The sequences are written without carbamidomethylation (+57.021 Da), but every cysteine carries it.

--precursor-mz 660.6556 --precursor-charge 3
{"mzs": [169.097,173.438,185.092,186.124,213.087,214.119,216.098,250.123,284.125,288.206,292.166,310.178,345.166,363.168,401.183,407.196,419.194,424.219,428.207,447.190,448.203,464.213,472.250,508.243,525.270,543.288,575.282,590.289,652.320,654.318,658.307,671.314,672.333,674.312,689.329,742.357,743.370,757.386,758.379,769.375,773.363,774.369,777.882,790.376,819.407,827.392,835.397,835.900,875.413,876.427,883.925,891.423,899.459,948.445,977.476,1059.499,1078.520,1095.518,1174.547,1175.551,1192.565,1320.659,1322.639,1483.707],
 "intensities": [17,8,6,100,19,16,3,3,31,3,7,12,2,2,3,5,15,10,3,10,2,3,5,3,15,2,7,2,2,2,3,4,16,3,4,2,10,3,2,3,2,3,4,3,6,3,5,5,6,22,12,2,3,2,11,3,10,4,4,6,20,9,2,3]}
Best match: NVPDAYKNTTGFFTNYK (99%)
Backbone bonds with an ion: 14 of 16 | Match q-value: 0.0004 | Neutral mass: 1978.945 Da
Identified fragments:
186.124: a2
284.125: internal-PDA
876.427: y7
1192.565: y10
213.087: internal-PD
672.333: y5
214.119: b2
525.270: y4
310.178: y2
883.925: y15(2+)
977.476: y8
1078.520: y9
424.219: y3
447.190: internal-PDAY
1320.659: y11
292.166: y2-H2O
575.282: internal-PDAYK
185.092: internal-PD-CO
875.413: y15-NH3(2+)
1175.551: y10-NH3
819.407: y6
835.900: b15(2+)
407.196: y3-NH3
835.397: y14(2+)
777.882: y13(2+)
689.329: internal-PDAYKN
1174.547: y10-H2O
216.098: internal-NT
508.243: y4-NH3
769.375: y13-NH3(2+)
1483.707: y12
827.392: b15-NH3(2+)
742.357: y12(2+)
652.320: y11-NH3(2+)
654.318: y5-H2O
363.168: internal-FTN

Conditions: The sample analysed here came from Fusobacterium nucleatum subsp. nucleatum ATCC 23726. Conditions of this sample: strain: ATCC 23726. Digested with trypsin. MS instrument: Orbitrap Fusion | fragmentation: HCD.